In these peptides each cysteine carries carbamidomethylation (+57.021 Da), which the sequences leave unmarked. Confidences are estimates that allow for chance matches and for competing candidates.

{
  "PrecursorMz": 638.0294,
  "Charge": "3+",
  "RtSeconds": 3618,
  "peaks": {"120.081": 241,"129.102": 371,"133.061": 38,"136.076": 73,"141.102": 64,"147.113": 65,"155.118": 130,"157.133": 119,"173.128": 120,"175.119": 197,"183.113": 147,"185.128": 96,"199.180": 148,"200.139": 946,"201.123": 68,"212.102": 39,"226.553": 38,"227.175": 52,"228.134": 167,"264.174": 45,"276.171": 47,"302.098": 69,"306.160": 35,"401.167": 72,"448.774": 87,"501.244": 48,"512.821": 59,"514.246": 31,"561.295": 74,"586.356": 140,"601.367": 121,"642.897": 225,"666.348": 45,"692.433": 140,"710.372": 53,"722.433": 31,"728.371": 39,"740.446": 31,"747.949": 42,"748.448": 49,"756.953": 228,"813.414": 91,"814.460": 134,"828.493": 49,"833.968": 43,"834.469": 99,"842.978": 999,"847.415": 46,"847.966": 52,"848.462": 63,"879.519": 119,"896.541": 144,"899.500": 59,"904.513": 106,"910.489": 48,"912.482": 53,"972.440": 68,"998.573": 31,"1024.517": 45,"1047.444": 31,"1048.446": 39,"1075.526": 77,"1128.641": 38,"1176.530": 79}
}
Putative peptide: NIGDEVIFKPGGIIQRR (prob. 0.99)
Share of listed intensity explained: 61%; Protein: D-Lysine 5,6-aminomutase alpha subunit (Ferpe_0545, H9UAZ0); Residues: 440-456; Measured neutral mass: 1911.066 Da
Identified fragments: 175.119 is y1, 896.541 is y8, 448.774 is y8^2, 512.821 is y9^2, 586.356 is y10^2, 642.897 is y11^2, 692.433 is y12^2, 756.953 is y13^2, 814.460 is y14^2, 842.978 is y15^2, 228.134 is b2, 879.519 is y8-NH3, 747.949 is y13-H2O^2, 833.968 is y15-H2O^2, 834.469 is y15-NH3^2, 200.139 is a2, 199.180 is II-CO internal, 212.102 is PGG internal, 227.175 is II internal, 276.171 is FK internal, 302.098 is GDE internal, 401.167 is GDEV internal, 120.081 is imm(F), 748.448 is y13-H2O^2+i
Likely co-fragmented peptide: VGFEDNIYYR [z=2] - 501.244 is y3, 728.371 is y5, 972.440 is y7, 1176.530 is y9

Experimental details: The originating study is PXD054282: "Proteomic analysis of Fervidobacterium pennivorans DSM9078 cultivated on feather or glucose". The sample was obtained from Fervidobacterium pennivorans DSM 9078. Sample details: strain: DSM 9078; genome: CP003260. Enzymatic digestion was performed using trypsin. Recorded on Orbitrap Exploris 480.